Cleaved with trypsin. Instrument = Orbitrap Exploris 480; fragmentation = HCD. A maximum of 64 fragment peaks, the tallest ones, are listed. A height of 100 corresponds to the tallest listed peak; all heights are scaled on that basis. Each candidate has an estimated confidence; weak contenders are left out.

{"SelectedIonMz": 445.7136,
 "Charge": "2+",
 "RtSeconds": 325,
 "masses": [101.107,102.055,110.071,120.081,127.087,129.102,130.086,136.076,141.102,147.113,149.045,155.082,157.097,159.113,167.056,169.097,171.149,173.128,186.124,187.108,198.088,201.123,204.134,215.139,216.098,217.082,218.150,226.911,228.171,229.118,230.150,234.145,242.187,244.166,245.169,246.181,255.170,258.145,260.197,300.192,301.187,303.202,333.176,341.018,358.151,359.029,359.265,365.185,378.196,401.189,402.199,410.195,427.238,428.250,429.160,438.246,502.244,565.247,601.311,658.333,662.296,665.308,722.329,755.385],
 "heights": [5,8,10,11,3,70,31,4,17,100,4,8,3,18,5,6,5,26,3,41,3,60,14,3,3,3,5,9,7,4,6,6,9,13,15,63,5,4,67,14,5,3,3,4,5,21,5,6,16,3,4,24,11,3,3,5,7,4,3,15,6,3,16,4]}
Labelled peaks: {"y1 +K": 147.113, "y2 +A": 218.150, "y3 +M[Oxidation]": 365.185, "y4 +H": 502.244, "y5 +Y": 665.308, "y6 +G": 722.329, "y7(2+) +P": 410.195, "b2 +AP": 169.097, "y1-H2O": 129.102, "y1-NH3": 130.086, "y2-NH3": 201.123, "y3-CH4SO": 301.187, "y4-CH4SO": 438.246, "y5-CH4SO": 601.311, "y6-CH4SO": 658.333, "y7-CH4SO": 755.385, "y7-CH4SO(2+)": 378.196, "a2": 141.102, "internal GYH": 358.151, "K immonium": 101.107, "H immonium": 110.071, "Y immonium": 136.076}
Top candidate: APGYHM[Oxidation]AK
Certainty: near certain, 99%
Modified residues: oxidation on M6; Elemental formula: C39H59N11O11S; Theoretical neutral mass: 889.4116 Da; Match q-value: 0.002; Protein match: Glycogen phosphorylase, muscle form (PYGM, P00489); Position in protein: 611-618; Measured neutral mass: 889.413 Da